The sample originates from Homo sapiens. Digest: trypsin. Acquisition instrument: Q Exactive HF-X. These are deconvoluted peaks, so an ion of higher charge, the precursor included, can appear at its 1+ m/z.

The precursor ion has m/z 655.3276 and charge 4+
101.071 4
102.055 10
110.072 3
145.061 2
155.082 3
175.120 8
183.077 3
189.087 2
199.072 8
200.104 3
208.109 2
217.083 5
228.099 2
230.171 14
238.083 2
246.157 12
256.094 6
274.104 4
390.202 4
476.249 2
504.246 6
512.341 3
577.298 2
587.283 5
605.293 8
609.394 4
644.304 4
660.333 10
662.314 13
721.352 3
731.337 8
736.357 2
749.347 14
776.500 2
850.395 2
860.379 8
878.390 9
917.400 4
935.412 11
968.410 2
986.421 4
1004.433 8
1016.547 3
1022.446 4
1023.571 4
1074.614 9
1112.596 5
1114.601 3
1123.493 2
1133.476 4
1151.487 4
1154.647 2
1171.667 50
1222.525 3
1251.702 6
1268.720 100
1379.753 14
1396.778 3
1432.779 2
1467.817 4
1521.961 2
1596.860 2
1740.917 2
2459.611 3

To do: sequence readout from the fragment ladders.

The precursor at m/z 655.3276, charge 4+, has a neutral mass of 2617.281 Da.

y ions, from the C-terminus, starting at water plus a proton (19.018):
y1 175.120: +156.102 = R
y2 246.157: +71.037 = A
y4 476.249: +230.092 = a gap consistent with E + T, or M + V
y6 660.333: +184.084 = a gap consistent with P + S
y8 1074.614: +414.281 = a gap consistent with G + K(+229.16)
y9 1171.667: +97.053 = P
y10 1268.720: +97.053 = P
y11 1396.778: +128.058 = Q
y12 1467.817: +71.039 = A
y13 1596.860: +129.043 = E
y15 1740.917: +144.057 = a gap consistent with G + S
From the final y ion to the whole peptide (MH+): 877.37 = a gap that this step does not resolve

With a proton (1.007) as the starting point, the b ladder from the N-terminus reads:
b1 390.202: +389.195 = C(+57.02) with the terminal +229.16
b2 504.246: +114.044 = N
b3 605.293: +101.047 = T
b4 662.314: +57.021 = G
b5 749.347: +87.033 = S
b6 878.390: +129.043 = E
b7 935.412: +57.022 = G
b8 1022.446: +87.034 = S
b9 1151.487: +129.041 = E
b10 1222.525: +71.038 = A

Together the steps give [TMT6plex]-C[Carbamidomethyl]NTGSEGSEAQPP[414.281][184.084][230.092]AR, with each open stretch written as its mass.

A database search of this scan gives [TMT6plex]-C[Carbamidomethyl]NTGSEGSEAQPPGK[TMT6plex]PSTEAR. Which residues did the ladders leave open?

GK[TMT6plex] weighs 414.279, for the gap of 414.281.
PS weighs 184.085, for the gap of 184.084.
TE weighs 230.090, for the gap of 230.092.
Its calculated mass is 2617.281 Da, and the precursor gives 2617.281.

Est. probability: 0.99
Peak assignments: y10 (1268.720), y9 (1171.667), b5 (749.347), y11-NH3 (1379.753), tag ion (230.171), b4 (662.314), y2 (246.157), b7 (935.412), immonium E (102.055), y6 (660.333), y8 (1074.614), b6 (878.390), b6-H2O (860.379), b3 (605.293), y1 (175.120), b5-H2O (731.337), b8-H2O (1004.433), internal SE-H2O (199.072), b2 (504.246), internal GSE-H2O (256.094), y10-NH3 (1251.702), b3-H2O (587.283), internal SE (217.083), y12 (1467.817), b9 (1151.487), b7-H2O (917.400), immonium Q (101.071), b4-H2O (644.304), internal PPGK[TMT6plex] (609.394), b9-H2O (1133.476), internal GSE (274.104), b8 (1022.446), b1 (390.202), a5 (721.352), internal AQ (200.104), internal PGK[TMT6plex] (512.341), internal PG (155.082), b10 (1222.525), y11 (1396.778), a6 (850.395), a3 (577.298), internal GS (145.061), y9-NH3 (1154.647), internal ST (189.087), y13 (1596.860), y4 (476.249), y15 (1740.917), a9 (1123.493)